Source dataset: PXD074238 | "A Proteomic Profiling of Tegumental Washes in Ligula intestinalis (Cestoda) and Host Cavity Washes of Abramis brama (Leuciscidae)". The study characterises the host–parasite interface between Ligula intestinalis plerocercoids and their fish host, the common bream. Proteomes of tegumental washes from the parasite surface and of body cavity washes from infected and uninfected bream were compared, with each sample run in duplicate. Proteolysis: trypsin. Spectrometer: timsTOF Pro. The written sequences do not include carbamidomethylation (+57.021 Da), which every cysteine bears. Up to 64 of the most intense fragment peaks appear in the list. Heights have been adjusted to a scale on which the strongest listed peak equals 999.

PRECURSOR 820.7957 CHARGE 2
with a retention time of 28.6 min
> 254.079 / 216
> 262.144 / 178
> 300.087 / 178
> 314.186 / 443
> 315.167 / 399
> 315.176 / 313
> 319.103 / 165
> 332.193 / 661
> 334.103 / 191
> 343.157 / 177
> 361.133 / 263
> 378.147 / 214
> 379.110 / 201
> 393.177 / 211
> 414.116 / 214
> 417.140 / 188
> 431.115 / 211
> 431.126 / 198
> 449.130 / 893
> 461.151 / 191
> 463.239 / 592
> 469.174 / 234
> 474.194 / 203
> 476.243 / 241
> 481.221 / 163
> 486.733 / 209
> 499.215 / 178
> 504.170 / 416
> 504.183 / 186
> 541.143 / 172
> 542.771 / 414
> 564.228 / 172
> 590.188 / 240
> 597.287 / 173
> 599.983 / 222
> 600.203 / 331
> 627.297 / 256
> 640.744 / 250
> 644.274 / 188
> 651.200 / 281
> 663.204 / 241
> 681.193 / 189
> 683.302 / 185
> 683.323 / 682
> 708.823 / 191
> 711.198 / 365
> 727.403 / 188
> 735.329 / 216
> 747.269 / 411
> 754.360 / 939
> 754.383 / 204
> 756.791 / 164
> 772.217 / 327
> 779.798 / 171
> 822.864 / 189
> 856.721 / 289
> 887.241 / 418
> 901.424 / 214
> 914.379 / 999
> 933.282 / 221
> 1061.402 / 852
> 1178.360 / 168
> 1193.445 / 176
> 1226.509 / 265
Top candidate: MDDSMM[Oxidation]CAGYMQGK
Match confidence: 55%
Other possibilities: MDDSM[Oxidation]MCAGYMQGK, 40%
Observed mass: 1639.577 Da
Marked peaks, taking the likeliest candidate:
y3-NH3	315.167
y3	332.193
a3	334.103
internal M[Oxidation]CA	379.110
b4-H2O	431.126
b4	449.130
y4	463.239
y6	683.323
y7	754.360
b7	887.241
y8	914.379
y9	1061.402
b10	1178.360